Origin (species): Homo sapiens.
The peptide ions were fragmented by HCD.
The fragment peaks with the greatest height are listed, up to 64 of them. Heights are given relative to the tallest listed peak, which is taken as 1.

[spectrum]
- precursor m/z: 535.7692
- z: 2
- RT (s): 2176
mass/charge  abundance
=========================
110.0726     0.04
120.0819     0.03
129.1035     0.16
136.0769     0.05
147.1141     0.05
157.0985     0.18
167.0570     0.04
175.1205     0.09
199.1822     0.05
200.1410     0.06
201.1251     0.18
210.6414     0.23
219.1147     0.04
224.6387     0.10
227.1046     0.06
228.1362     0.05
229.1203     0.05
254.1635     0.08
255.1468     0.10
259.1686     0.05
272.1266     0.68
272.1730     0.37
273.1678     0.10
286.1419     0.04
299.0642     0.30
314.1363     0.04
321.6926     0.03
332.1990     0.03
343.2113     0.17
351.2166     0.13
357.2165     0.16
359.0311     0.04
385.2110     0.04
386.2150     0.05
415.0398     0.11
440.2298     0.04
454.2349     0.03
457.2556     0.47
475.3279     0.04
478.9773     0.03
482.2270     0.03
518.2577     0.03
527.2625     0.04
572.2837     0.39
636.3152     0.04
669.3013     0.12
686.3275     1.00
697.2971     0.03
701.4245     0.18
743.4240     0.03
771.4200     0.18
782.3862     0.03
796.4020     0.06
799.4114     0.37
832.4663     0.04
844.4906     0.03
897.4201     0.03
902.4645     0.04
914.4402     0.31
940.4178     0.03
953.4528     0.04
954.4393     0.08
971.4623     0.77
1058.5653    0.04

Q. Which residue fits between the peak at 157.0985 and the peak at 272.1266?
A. Observed 115.0281, residue mass 115.0269, matched to aspartate (D).

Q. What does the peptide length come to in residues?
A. The peptide has 10 residues.

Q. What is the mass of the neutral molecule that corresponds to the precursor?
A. The value is 1069.524 Da, the product of (m/z − 1.00728) and 2.

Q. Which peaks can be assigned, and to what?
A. [(175.1205, "y1"), (272.1730, "y2"), (343.2113, "y3"), (457.2556, "y4"), (572.2837, "y5"), (686.3275, "y6"), (799.4114, "y7"), (914.4402, "y8"), (971.4623, "y9"), (157.0985, "b2"), (272.1266, "b3"), (385.2110, "b4"), (254.1635, "y2-H2O"), (255.1468, "y2-NH3"), (440.2298, "y4-NH3"), (669.3013, "y6-NH3"), (782.3862, "y7-NH3"), (897.4201, "y8-NH3"), (953.4528, "y9-H2O"), (954.4393, "y9-NH3"), (482.2270, "b5-NH3"), (129.1035, "a2"), (357.2165, "a4"), (200.1410, "int. LN-CO"), (201.1251, "int. DL-CO"), (228.1362, "int. LN"), (229.1203, "int. DL"), (286.1419, "int. GDL")]

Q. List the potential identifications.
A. VGDLNDNAPR
Estimated confidence: high, 99%
Next best: n/a

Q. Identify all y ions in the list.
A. y1, y2, y3, y4, y5, y6, y7, y8 and y9.

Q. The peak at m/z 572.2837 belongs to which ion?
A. m/z 572.2837 is due to y5, that is, the last 5 residues (DNAPR), charge 1+.

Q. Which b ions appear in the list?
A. b2, b3 and b4.